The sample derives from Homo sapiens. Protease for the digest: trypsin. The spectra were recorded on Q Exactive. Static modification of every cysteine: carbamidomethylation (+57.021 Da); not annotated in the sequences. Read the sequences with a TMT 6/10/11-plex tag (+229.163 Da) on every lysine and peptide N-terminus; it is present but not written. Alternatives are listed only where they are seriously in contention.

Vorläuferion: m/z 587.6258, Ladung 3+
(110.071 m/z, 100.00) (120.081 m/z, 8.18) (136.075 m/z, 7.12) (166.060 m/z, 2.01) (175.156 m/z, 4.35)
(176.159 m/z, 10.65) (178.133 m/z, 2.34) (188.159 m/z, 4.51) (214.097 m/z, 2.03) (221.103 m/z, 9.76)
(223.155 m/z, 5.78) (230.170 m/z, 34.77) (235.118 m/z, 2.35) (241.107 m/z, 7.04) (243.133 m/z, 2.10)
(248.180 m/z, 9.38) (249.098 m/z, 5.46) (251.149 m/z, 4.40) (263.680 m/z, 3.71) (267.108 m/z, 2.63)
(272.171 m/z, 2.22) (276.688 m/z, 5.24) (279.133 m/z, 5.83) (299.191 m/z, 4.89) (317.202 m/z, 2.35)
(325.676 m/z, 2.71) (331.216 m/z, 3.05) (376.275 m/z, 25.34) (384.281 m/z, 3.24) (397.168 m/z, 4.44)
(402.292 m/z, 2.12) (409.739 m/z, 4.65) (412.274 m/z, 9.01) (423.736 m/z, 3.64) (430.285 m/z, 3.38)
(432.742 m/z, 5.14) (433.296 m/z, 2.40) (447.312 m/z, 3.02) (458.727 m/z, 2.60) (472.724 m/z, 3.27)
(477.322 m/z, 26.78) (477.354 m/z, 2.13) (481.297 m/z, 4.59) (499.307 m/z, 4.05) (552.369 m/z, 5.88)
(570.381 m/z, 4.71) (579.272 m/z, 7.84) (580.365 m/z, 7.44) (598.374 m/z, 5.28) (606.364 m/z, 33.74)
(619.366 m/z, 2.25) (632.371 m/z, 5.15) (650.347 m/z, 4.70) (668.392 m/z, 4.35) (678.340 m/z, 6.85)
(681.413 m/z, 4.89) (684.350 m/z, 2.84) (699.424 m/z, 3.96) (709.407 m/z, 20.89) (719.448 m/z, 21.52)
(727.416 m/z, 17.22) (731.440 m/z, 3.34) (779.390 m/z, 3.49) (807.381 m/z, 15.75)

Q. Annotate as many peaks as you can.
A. 376.28 (y1) | 477.32 (y2) | 606.36 (y3) | 719.45 (y4) | 397.17 (b1) | 412.27 (b2-H3PO4) | 579.27 (b3-H3PO4) | 678.34 (b4-H3PO4) | 807.38 (b5-H3PO4) | 472.72 (b6-H3PO4²⁺) | 223.16 (HL-CO internal) | 243.13 (LE internal) | 249.10 (EH-H2O internal) | 251.15 (HL internal) | 267.11 (EH internal) | 110.07 (imm(H)) | 230.17 (tag ion)

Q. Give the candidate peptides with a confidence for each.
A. S(ph)LS(ph)VEHLETK (prob. 99%)

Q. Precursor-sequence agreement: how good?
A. The expected m/z is 587.6261, making the error -0.5 ppm.

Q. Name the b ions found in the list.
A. b1.